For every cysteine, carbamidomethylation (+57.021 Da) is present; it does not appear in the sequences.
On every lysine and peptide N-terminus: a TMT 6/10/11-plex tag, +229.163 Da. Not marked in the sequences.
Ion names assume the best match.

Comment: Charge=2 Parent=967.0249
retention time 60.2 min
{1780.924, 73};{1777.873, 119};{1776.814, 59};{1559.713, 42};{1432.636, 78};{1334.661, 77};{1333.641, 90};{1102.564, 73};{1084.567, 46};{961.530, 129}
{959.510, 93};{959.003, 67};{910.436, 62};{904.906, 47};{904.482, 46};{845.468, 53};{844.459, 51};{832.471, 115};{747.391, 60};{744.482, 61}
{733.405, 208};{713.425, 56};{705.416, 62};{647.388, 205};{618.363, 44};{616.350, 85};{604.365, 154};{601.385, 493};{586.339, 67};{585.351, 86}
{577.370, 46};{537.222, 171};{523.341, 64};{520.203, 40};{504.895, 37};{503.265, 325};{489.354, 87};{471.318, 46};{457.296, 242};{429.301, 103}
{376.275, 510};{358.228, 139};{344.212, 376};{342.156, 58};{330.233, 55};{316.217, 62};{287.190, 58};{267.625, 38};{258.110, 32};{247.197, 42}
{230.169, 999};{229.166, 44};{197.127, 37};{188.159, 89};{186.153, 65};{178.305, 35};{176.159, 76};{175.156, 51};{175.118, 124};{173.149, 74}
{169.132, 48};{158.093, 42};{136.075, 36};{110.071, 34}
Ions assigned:
* 230.169 = intact tag
* 316.217 = a1
* 344.212 = b1
* 376.275 = y1
* 429.301 = a2
* 457.296 = b2
* 601.385 = y3
* 604.365 = b3
* 705.416 = a4
* 733.405 = b4
* 832.471 = b5
Ranking:
* NLFEVQENEPQK (0.99)
Mass error: -0.3 ppm | Matched intensity: 46% | Residues the ladder does not order: Q6-E9, P10-Q11

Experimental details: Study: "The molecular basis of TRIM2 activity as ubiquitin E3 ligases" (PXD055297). The study's record names Homo sapiens and Mus musculus. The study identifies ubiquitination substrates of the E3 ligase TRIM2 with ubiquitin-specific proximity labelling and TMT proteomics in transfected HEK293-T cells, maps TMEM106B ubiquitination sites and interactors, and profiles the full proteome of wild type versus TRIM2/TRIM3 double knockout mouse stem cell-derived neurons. The sample: method: TMT isobaric labelling, high pH reversed-phase fractionation, nanoLC-MS/MS DDA; fraction: fraction 11. Cleaved with trypsin. The spectra were recorded with HCD fragmentation.